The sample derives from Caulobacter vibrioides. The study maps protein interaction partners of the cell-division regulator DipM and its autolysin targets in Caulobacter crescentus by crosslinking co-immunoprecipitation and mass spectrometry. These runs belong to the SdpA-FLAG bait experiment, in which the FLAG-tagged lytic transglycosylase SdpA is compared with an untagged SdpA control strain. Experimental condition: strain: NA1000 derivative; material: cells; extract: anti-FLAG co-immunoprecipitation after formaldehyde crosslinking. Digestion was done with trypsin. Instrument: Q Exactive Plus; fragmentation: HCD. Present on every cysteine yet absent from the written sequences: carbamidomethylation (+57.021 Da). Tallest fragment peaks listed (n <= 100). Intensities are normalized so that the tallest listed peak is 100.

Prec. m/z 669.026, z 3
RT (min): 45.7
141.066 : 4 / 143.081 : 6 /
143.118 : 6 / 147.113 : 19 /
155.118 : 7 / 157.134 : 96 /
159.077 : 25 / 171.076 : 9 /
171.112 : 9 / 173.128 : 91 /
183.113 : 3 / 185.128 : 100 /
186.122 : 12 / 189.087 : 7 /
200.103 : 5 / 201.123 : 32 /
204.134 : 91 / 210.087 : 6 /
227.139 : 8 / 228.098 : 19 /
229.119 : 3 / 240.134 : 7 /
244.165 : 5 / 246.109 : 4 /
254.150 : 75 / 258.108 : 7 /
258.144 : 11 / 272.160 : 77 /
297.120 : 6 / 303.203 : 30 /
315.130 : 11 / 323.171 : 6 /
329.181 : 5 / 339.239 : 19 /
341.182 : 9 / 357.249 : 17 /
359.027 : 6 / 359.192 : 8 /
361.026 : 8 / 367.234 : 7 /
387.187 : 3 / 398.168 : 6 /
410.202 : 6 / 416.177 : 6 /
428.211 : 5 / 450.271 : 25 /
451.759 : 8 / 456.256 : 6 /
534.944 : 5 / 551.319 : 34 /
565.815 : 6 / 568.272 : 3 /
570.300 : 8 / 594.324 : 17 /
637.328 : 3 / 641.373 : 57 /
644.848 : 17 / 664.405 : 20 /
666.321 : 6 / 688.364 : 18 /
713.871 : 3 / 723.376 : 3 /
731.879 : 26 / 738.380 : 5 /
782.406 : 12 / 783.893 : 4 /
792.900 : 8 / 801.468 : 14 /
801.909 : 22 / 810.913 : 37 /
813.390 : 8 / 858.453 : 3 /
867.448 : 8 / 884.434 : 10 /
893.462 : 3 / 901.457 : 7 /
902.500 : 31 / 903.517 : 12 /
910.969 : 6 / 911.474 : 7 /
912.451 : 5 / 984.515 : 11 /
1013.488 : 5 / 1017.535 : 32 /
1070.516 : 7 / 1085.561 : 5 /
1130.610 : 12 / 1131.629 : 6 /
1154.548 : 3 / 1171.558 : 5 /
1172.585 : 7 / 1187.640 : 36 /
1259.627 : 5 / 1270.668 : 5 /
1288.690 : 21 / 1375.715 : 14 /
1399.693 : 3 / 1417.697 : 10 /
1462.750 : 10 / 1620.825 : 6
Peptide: LASLGTSSTGLDTHLTFVGK
Assignment confidence: confident, 99%
Modifications: none
Elemental formula: C88H145N23O30
Matched intensity: 77%
Bond coverage: 18 of 19
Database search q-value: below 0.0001
Stretches of unproven order: L1-A2
Assignments: 141.07 [AS-H2O internal]; 143.12 [LG-CO internal]; 147.11 [y1]; 157.13 [a2]; 159.08 [AS internal]; 171.08 [TS-H2O internal]; 171.11 [LG internal]; 173.13 [SL-CO internal]; 183.11 [SL-H2O internal]; 185.13 [b2]; 186.12 [y2-H2O]; 189.09 [TS internal]; 201.12 [SL internal]; 204.13 [y2]; 228.10 [GTS-H2O internal]; 229.12 [LD internal]; 240.13 [SLG-H2O internal]; 244.17 [a3]; 246.11 [GTS internal]; 254.15 [b3-H2O]; 258.14 [SLG internal]; 272.16 [b3]; 303.20 [y3]; 329.18 [ASLG internal]; 359.19 [SLGT internal]; 367.23 [b4-H2O]; 387.19 [TGLD internal]; 450.27 [y4]; 451.76 [y8++]; 551.32 [y5]; 565.82 [y10++]; 594.32 [y11++]; 644.85 [y12++]; 664.41 [y6]; 688.36 [y13++]; 731.88 [y14++]; 782.41 [y15++]; 801.47 [y7]; 801.91 [y16-H2O++]; 810.91 [y16++]; 858.45 [y17-H2O++]; 867.45 [y17++]; 902.50 [y8]; 910.97 [y18++]; 911.47 [y18++ isotope]; 1017.54 [y9]; 1130.61 [y10]; 1187.64 [y11]; 1270.67 [y12-H2O]; 1288.69 [y12]; 1375.72 [y13]; 1462.75 [y14]; 1620.83 [y16]